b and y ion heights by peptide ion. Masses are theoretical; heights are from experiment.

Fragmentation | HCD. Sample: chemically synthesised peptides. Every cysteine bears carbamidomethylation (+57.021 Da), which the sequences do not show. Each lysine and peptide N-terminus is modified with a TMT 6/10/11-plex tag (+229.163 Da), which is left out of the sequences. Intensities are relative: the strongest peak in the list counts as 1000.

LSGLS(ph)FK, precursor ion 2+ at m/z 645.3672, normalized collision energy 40
[
343.2543 | 1000 [b1]
376.2757 | 710 [y1]
430.2863 | 450 [b2]
474.2437 | 30 [y6(2+)]
487.3078 | 430 [b3]
523.3442 | 490 [y2]
600.3918 | 330 [b4]
]

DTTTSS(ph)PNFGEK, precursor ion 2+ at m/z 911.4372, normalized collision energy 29
[
345.1971 | 250 [b1]
376.2757 | 330 [y1]
446.2448 | 120 [b2]
505.3183 | 60 [y2]
547.2925 | 130 [b3]
562.3398 | 210 [y3]
648.3402 | 150 [b4]
709.4082 | 140 [y4]
735.3722 | 100 [b5]
920.5039 | 1000 [y6]
1087.5022 | 20 [y7]
]

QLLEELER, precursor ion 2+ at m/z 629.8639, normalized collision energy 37
[
175.1190 | 1000 [y1]
304.1616 | 70 [y2]
358.2288 | 560 [b1]
417.2456 | 350 [y3]
471.3128 | 430 [b2]
546.2882 | 280 [y4]
584.3969 | 410 [b3]
675.3308 | 110 [y5]
713.4395 | 550 [b4]
788.4149 | 210 [y6]
842.4821 | 830 [b5]
901.4989 | 350 [y7]
955.5662 | 220 [b6]
1084.6088 | 230 [b7]
]

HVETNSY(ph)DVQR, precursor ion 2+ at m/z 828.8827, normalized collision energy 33
[
175.1190 | 580 [y1]
303.1775 | 220 [y2]
367.2291 | 890 [b1]
402.2459 | 1000 [y3]
466.2975 | 550 [b2]
595.3401 | 460 [b3]
628.2633 | 340 [b8(2+)]
696.3878 | 130 [b4]
810.4307 | 180 [b5]
847.3346 | 120 [y6]
961.3775 | 140 [y7]
1062.4252 | 390 [y8]
1191.4678 | 420 [y9]
1255.5194 | 460 [b8]
1290.5361 | 650 [y10]
1354.5878 | 170 [b9]
1482.6464 | 230 [b10]
]

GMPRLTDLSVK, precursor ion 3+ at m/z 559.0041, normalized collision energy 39
[
287.1917 | 30 [b1]
336.1967 | 160 [b4(2+)]
376.2757 | 360 [y1]
392.7387 | 20 [b5(2+)]
418.2321 | 230 [b2]
443.2625 | 30 [b6(2+)]
475.3441 | 170 [y2]
500.7760 | 1000 [b7(2+)]
557.3181 | 30 [b8(2+)]
562.3762 | 360 [y3]
600.8340 | 80 [b9(2+)]
629.3900 | 70 [y9(2+)]
650.3682 | 60 [b10(2+)]
675.4603 | 420 [y4]
694.9103 | 20 [y10(2+)]
790.4872 | 80 [y5]
891.5349 | 40 [y6]
1000.5447 | 40 [b7]
1004.6190 | 20 [y7]
1299.7292 | 10 [b10]
]

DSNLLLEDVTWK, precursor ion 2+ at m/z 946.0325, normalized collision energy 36
[
345.1971 | 447 [b1]
376.2757 | 766 [y1]
432.2292 | 170 [b2]
546.2721 | 596 [b3]
562.3550 | 553 [y2]
659.3562 | 915 [b4]
663.4027 | 638 [y3]
762.4711 | 702 [y4]
772.4402 | 1000 [b5]
877.4981 | 383 [y5]
885.5243 | 511 [b6]
1006.5406 | 468 [y6]
1014.5669 | 340 [b7]
1119.6248 | 553 [y7]
1129.5939 | 894 [b8]
1228.6622 | 298 [b9]
1232.7089 | 319 [y8]
1329.7100 | 213 [b10]
1345.7928 | 106 [y9]
1459.8358 | 21 [y10]
1515.7892 | 21 [b11]
1546.8678 | 106 [y11]
]

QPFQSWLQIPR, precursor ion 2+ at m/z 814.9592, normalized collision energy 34
[
175.1190 | 40 [y1]
272.1717 | 180 [y2]
358.2288 | 1000 [b1]
385.2558 | 40 [y3]
455.2816 | 20 [b2]
513.3143 | 30 [y4]
602.3500 | 40 [b3]
626.3984 | 30 [y5]
636.3484 | 20 [y10(2+)]
730.4086 | 50 [b4]
812.4777 | 30 [y6]
817.4406 | 60 [b5]
899.5098 | 40 [y7]
1003.5199 | 30 [b6]
1027.5684 | 30 [y8]
1116.6040 | 30 [b7]
1174.6367 | 20 [y9]
1244.6625 | 30 [b8]
1271.6896 | 280 [y10]
]

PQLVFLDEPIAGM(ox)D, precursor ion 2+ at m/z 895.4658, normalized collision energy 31
[
281.0802 | 410 [y2]
338.1017 | 310 [y3]
409.1388 | 290 [y4]
455.2816 | 110 [b2]
568.3656 | 180 [b3]
619.2756 | 360 [y6]
667.4340 | 580 [b4]
814.5024 | 470 [b5]
927.5865 | 390 [b6]
1042.6134 | 650 [b7]
1171.6560 | 1000 [b8]
1268.7089 | 100 [b9]
1381.7928 | 400 [b10]
1452.8300 | 140 [b11]
]

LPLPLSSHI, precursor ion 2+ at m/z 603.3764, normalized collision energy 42
[
269.1608 | 480 [y2]
343.2543 | 780 [b1]
356.1928 | 90 [y3]
440.3070 | 180 [b2]
443.2249 | 70 [y4]
553.3911 | 1000 [b3]
556.3090 | 10 [y5]
650.4438 | 20 [b4]
653.3617 | 100 [y6]
763.5280 | 120 [b5]
850.5599 | 110 [b6]
863.4985 | 20 [y8]
937.5920 | 80 [b7]
]

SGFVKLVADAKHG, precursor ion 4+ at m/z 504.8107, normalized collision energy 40
[
213.0982 | 520 [y2]
285.6817 | 80 [y3(2+)]
317.2022 | 40 [b1]
321.2003 | 120 [y4(2+)]
374.2237 | 40 [b2]
378.7137 | 30 [y5(2+)]
489.3128 | 1000 [b5(2+)]
521.2921 | 250 [b3]
545.8549 | 530 [b6(2+)]
570.3561 | 120 [y3]
595.3891 | 240 [b7(2+)]
602.0482 | 700 [b11(3+)]
620.3605 | 140 [b4]
630.9077 | 100 [b8(2+)]
641.3932 | 100 [y4]
688.4211 | 500 [b9(2+)]
723.9397 | 100 [b10(2+)]
756.4202 | 80 [y5]
827.4573 | 130 [y6]
926.5257 | 50 [y7]
]